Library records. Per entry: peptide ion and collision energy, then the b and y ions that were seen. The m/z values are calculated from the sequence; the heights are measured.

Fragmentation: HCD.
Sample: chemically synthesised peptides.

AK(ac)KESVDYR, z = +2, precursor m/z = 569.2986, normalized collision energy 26
(175.119 | 1) <y1>
(242.150 | 39) <b2>
(338.182 | 100) <y2>
(370.245 | 4) <b3>
(448.727 | 20) <y7 2+>
(453.209 | 5) <y3>
(499.287 | 9) <b4>
(533.780 | 17) <y8 2+>
(552.278 | 5) <y4>
(586.320 | 2) <b5>
(639.310 | 17) <y5>
(685.388 | 2) <b6>
(768.352 | 36) <y6>
(800.415 | 51) <b7>
(896.447 | 55) <y7>

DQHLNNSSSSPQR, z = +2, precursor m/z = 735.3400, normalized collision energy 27
(175.119 | 6) <y1>
(244.093 | 3) <b2>
(381.152 | 37) <b3>
(400.230 | 19) <y3>
(487.262 | 8) <y4>
(494.236 | 26) <b4>
(574.294 | 7) <y5>
(608.279 | 9) <b5>
(613.797 | 100) <y11 2+>
(661.326 | 14) <y6>
(677.827 | 37) <y12 2+>
(722.322 | 8) <b6>
(748.358 | 14) <y7>
(809.354 | 5) <b7>
(862.401 | 18) <y8>
(896.386 | 2) <b8>
(976.444 | 58) <y9>
(1070.450 | 6) <b10>
(1089.528 | 36) <y10>
(1226.587 | 9) <y11>
(1295.561 | 3) <b12>

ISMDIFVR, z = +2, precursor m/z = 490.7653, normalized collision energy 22
(175.119 | 7) <y1>
(201.123 | 57) <b2>
(274.187 | 4) <y2>
(332.164 | 2) <b3>
(390.707 | 17) <y6 2+>
(421.256 | 21) <y3>
(434.223 | 5) <y7 2+>
(447.191 | 11) <b4>
(534.340 | 19) <y4>
(560.275 | 3) <b5>
(649.367 | 43) <y5>
(780.407 | 97) <y6>
(867.439 | 100) <y7>

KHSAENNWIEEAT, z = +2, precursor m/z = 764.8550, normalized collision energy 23
(120.066 | 4) <y1>
(191.103 | 6) <y2>
(266.161 | 4) <b2>
(320.145 | 6) <y3>
(353.193 | 1) <b3>
(424.230 | 1) <b4>
(449.188 | 8) <y4>
(484.223 | 10) <b8 2+>
(540.765 | 13) <b9 2+>
(553.273 | 2) <b5>
(562.272 | 3) <y5>
(605.286 | 28) <b10 2+>
(667.316 | 2) <b6>
(669.807 | 79) <b11 2+>
(705.326 | 100) <b12 2+>
(748.351 | 1) <y6>
(781.359 | 4) <b7>
(967.438 | 10) <b8>
(1080.522 | 23) <b9>
(1209.565 | 10) <b10>
(1338.607 | 2) <b11>

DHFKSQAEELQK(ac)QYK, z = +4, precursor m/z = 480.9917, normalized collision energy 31
(147.113 | 65) <y1>
(253.093 | 43) <b2>
(310.176 | 53) <y2>
(372.177 | 9) <b6 2+>
(400.162 | 14) <b3>
(438.235 | 12) <y3>
(472.217 | 52) <b8 2+>
(536.738 | 75) <b9 2+>
(593.280 | 27) <b10 2+>
(608.340 | 100) <y4>
(657.310 | 13) <b11 2+>
(736.399 | 26) <y5>

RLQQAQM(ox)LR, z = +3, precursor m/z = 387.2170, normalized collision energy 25
(175.119 | 29) <y1>
(199.629 | 9) <b3 2+>
(263.658 | 19) <b4 2+>
(270.192 | 38) <b2>
(282.152 | 5) <y4 2+>
(288.203 | 22) <y2>
(299.177 | 14) <b5 2+>
(317.671 | 6) <y5 2+>
(363.206 | 3) <b6 2+>
(398.251 | 83) <b3>
(435.238 | 51) <y3>
(436.724 | 4) <b7 2+>
(526.310 | 80) <b4>
(563.297 | 100) <y4>
(597.347 | 25) <b5>
(634.334 | 38) <y5>
(725.405 | 4) <b6>
(762.393 | 4) <y6>

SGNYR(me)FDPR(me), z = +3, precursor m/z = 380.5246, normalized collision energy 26
(145.061 | 7) <b2>
(189.135 | 5) <y1>
(286.187 | 100) <y2>
(441.235 | 2) <y6 2+>
(498.257 | 3) <y7 2+>
(526.767 | 5) <y8 2+>